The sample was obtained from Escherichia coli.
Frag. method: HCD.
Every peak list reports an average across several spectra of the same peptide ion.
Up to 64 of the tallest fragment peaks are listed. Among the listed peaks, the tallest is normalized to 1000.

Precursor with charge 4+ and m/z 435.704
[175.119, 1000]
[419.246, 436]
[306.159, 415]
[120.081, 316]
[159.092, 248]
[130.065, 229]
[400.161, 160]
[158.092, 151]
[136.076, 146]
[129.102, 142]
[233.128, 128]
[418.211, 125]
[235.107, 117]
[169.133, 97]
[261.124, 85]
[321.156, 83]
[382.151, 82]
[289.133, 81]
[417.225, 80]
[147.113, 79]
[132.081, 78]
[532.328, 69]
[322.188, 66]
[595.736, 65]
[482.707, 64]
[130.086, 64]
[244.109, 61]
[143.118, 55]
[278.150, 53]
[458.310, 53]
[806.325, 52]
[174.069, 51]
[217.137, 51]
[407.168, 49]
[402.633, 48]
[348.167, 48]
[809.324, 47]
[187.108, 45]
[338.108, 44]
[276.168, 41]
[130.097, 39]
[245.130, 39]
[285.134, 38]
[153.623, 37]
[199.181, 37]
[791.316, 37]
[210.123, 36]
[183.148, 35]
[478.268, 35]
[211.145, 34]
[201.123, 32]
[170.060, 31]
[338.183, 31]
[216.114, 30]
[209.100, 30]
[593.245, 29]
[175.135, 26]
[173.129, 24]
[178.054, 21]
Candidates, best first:
* DFHPDHGWESLLMR (0.90)
Modifications: none
Molecular formula: C78H110N22O22S
Monoisotopic mass: 1738.7886 Da
Explained intensity: 60%
Stretches of unproven order: D1-H3, P4-G7, W8-S10
Fragment matches:
- y(1), 175.12
- y(2), 306.16
- y(3), 419.25
- y(3)^2, 210.12
- y(4), 532.33
- b(3), 400.16
- b(7), 806.33
- y(1)-17, 158.09
- y(2)-17, 289.13
- b(3)-18, 382.15
- b(10)-18^2, 595.74
- a(2), 235.11
- internal SL-28, 173.13
- internal SL, 201.12
- internal GW-28, 216.11
- internal LM-28, 217.14
- internal GW, 244.11
- internal LM, 245.13
- internal FH, 285.13
- internal PDHG, 407.17
- internal PDHGW, 593.25
- imm. F, 120.08
- imm. W, 159.09